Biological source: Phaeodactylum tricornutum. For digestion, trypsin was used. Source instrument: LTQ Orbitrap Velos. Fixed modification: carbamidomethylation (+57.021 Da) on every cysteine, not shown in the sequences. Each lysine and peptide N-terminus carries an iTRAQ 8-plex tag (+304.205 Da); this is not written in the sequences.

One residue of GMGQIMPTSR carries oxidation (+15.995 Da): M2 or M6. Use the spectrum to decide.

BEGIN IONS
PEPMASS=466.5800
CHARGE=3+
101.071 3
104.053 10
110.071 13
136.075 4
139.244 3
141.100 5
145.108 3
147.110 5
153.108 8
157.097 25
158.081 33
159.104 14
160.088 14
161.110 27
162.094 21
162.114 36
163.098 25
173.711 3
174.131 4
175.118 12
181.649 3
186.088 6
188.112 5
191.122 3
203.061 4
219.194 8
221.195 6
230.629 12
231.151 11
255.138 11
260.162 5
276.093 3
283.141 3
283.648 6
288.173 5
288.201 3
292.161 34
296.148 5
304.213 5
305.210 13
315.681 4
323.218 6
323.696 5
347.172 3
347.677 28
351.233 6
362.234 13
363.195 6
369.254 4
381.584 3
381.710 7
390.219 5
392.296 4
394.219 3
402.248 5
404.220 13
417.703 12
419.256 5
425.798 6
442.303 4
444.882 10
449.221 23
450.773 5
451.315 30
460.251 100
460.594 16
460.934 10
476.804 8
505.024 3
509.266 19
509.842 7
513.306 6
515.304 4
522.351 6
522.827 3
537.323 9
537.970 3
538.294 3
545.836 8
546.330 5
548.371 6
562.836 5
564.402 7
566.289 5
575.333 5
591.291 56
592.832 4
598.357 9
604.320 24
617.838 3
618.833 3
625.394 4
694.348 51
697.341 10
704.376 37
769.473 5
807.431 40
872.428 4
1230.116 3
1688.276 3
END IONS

The evidence from y5 at 591.291, b4 at 694.348 and b5 at 807.431 fits M2 and not M6. The site is M2: GM[+15.9949]GQIMPTSR.

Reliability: 0.99
Peaks accounted for: 175.118 -> y1 | 363.195 -> y3 | 460.251 -> y4 | 230.629 -> y4^2 | 591.291 -> y5 | 296.148 -> y5^2 | 704.376 -> y6 | 362.234 -> b1 | 509.266 -> b2 | 566.289 -> b3 | 694.348 -> b4 | 807.431 -> b5 | 872.428 -> y8-NH3 | 538.294 -> a3 | 101.071 -> Imm-Q | 104.053 -> Imm-M | 305.210 -> tag ion